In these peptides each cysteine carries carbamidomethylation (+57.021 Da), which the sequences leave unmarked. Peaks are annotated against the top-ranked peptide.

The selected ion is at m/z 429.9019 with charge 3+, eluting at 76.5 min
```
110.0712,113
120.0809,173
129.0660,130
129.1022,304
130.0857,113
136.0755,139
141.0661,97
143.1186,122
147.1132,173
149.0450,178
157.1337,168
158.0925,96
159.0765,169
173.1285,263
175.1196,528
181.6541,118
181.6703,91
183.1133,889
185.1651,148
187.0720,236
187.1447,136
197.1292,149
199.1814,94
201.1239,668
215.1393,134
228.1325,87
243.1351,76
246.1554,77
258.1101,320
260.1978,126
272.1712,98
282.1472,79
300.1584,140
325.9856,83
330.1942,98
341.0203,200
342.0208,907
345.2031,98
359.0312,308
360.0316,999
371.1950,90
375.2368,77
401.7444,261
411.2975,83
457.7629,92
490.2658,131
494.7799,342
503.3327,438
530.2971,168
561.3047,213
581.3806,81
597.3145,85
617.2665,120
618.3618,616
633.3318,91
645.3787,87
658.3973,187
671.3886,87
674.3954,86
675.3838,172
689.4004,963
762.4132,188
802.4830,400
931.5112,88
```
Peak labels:
- 689.4004: y6
- 201.1239: a2
- 618.3618: y5
- 503.3327: y4
- 802.4830: y7
- 494.7799: y9++
- 258.1101: int(AGE)
- 129.1022: y1-H2O
- 401.7444: y7++
- 147.1132: y1
- 530.2971: y10++
- 300.1584: b3
- 130.0857: y1-NH3
- 345.2031: y6++
- 371.1950: int(AGEL)
- 671.3886: y6-H2O
- 282.1472: b3-H2O
Shortlist:
#1 EVAGELADSLRK	almost certain, 99%
Error: +0.7 ppm
Bonds covered: 7 of 11
From protein: Conserved alanine and glycine and valine rich protein (Rv2696c, I6XF31)
Location: 123-134
Species: Mycobacterium tuberculosis
Neutral mass: 1286.684 Da
Residues the ladder does not order: E1-V2, G4-E5, S9-R11

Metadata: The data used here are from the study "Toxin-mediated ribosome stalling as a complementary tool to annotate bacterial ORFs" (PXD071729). Sample from Mycobacterium tuberculosis H37Rv. The peptides come from proteins digested with trypsin. For these measurements the instrument was Orbitrap Eclipse.